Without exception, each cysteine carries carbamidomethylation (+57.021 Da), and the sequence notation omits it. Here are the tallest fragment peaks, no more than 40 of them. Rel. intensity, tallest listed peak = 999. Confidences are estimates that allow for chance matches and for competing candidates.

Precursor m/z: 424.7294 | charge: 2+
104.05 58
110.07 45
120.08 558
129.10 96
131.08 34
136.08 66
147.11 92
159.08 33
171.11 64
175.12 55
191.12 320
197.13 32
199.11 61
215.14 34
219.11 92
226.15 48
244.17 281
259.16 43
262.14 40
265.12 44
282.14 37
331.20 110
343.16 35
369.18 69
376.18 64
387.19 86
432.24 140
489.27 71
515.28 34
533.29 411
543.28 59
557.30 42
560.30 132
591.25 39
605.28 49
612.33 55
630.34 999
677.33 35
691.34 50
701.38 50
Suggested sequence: FAPTTSPK, 99%
Modifications: none
Elemental formula: C39H61N9O12
Backbone bonds with an ion: 7 of 7
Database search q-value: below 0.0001
Order not fixed by the main ion series: none
Interpreted peaks: y(6) = 630.34, immonium F = 120.08, y(5) = 533.29, a(2) = 191.12, y(2) = 244.17, y(4) = 432.24, y(3) = 331.20, y(1)-18 = 129.10, b(2) = 219.11, y(1) = 147.11, PTTS internal = 387.19, PT-28 internal = 171.11, PT internal = 199.11, y(6)-18 = 612.33, y(7) = 701.38, y(2)-18 = 226.15, y(5)-18 = 515.28

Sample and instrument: Sample details: organism: Cuerna striata; material: spermatostyles (pooled from several males); extract: SDS-PAGE gel slice, in-gel tryptic digest; fraction: gel slice 3. Proteolysis was carried out with trypsin. Note that the instrument was Orbitrap Fusion Lumos.